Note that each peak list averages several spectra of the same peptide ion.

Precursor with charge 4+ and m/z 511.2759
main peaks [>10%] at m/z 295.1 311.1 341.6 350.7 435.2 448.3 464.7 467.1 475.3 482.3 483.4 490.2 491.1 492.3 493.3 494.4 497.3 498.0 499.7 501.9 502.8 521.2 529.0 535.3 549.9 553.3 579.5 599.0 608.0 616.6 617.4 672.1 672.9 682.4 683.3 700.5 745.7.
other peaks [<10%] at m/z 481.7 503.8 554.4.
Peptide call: SGHINLLHALTGQFATSFK, 0.90
Modified residues: none
Elemental formula: C93H144N26O26
Monoisotopic mass: 2041.0745 Da
Intensity explained: 30%
Source protein: Probable U3 small nucleolar RNA-associated protein 18 (SPBC29A3.06, P78750)
Taxon: Schizosaccharomyces pombe
Stretches of unproven order: S1-L10, T16-K19
Marked peaks: b13++ (672.1); b13+++ (448.3); y4 (482.3); b14++ (745.7); y6 (700.5); b11++ (579.5); y5 (553.3); b12++ (608.0); b10++ (529.0); y5-H2O (535.3); y4 isotope (483.4)

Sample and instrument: Material from Schizosaccharomyces pombe was analysed. Fragmentation = CID. Expect fragment mass errors of up to 0.5 m/z.